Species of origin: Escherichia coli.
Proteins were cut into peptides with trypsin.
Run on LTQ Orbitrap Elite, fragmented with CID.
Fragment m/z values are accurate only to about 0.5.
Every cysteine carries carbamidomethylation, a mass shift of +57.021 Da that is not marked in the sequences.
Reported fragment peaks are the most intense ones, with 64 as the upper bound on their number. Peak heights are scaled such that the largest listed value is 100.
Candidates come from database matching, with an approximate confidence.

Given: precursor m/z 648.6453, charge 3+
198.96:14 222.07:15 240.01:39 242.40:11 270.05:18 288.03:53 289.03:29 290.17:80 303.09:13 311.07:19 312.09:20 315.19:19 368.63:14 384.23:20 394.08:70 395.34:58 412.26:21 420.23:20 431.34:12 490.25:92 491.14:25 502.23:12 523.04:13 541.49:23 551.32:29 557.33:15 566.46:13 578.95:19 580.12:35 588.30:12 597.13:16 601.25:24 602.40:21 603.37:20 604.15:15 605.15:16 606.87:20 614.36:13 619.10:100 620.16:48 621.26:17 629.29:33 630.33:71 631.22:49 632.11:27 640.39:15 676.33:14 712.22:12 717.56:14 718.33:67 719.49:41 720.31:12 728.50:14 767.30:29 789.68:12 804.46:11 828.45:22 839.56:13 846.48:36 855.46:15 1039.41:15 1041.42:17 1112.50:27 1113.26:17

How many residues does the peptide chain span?
The peptide is 17 residues long.

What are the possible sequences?
1) (-17.03)-QQATWKEKDGAVEAEDR	0.99

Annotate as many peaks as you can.
b(2)-H2O = 222.07, b(2) = 240.01, y(2) = 290.17, b(3) = 311.07, a(4) = 384.23, y(7)++ = 395.34, b(4) = 412.26, y(4) = 490.25, y(4) M+1 = 491.14, y(5) = 619.10, y(5) M+1 = 620.16, y(6) = 718.33, y(6) M+1 = 719.49, y(13)++ = 767.30, y(8) = 846.48, b(7) = 855.46

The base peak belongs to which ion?
The ion at m/z 619.10 is y(5), corresponding to the last 5 residues (EAEDR), charge 1+.

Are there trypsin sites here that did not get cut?
Missed sites: 2, after K6 and K8.

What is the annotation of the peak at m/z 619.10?
mz=619.10; ion=y(5); description=the last 5 residues (EAEDR), charge 1+

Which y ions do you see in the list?
y2, y4, y5, y6, y7, y8 and y13.